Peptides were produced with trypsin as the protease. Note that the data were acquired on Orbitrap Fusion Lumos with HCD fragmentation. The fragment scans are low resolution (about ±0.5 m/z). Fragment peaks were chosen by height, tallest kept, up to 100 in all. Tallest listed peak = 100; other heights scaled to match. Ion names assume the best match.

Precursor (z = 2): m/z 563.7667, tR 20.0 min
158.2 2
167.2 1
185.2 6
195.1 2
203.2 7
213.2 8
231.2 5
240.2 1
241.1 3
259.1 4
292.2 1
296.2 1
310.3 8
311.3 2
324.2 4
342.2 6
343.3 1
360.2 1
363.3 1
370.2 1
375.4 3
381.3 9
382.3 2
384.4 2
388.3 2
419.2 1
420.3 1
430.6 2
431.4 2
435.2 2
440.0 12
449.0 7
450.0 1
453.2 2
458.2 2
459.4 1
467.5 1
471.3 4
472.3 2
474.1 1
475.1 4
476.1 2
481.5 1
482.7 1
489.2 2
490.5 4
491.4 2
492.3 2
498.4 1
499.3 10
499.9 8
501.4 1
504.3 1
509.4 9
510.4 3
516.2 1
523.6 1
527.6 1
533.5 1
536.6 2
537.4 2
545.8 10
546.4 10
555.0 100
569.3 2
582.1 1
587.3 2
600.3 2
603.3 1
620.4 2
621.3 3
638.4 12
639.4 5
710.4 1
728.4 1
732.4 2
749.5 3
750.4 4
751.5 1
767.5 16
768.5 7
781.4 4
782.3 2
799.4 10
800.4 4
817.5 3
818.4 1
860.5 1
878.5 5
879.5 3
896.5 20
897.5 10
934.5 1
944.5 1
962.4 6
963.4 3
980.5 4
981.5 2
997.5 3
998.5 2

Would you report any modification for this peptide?
Nope.

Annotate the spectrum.
y2 +YK = 310.3, y3 +A = 381.3, y4 +K = 509.4, y5 +E = 638.4, y6 +E = 767.5, y7 +E = 896.5, y8 +T = 997.5, y8^2+ = 499.3, b2 +ET = 231.2, b7 = 817.5, y4-NH3 = 492.3, y5-H2O = 620.4, y5-NH3 = 621.3, y6-H2O = 749.5, y6-NH3 = 750.4, y7-H2O = 878.5, y7-H2O^2+ = 440.0, b2-H2O = 213.2, b3-H2O = 342.2, b4-H2O = 471.3, b5-H2O = 600.3, b7-H2O = 799.4, b8-H2O = 962.4, a2 = 203.2, p-H2O^2+ = 555.0, y3 13C = 382.3, y4 13C = 510.4, y5 13C = 639.4, y6-NH3 13C = 751.5, y6 13C = 768.5, b7 13C = 818.4, y7 13C = 897.5, y8 13C = 998.5

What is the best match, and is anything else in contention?
ETEEEKAYK - 99%

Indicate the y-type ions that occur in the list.
y2, y3, y4, y5, y6, y7 and y8.

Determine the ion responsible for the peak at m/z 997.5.
m/z 997.5 is due to y8, that is, the last 8 residues (TEEEKAYK), charge 1+.

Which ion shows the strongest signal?
At m/z 555.0: p-H2O^2+, corresponding to the whole peptide after loss of water.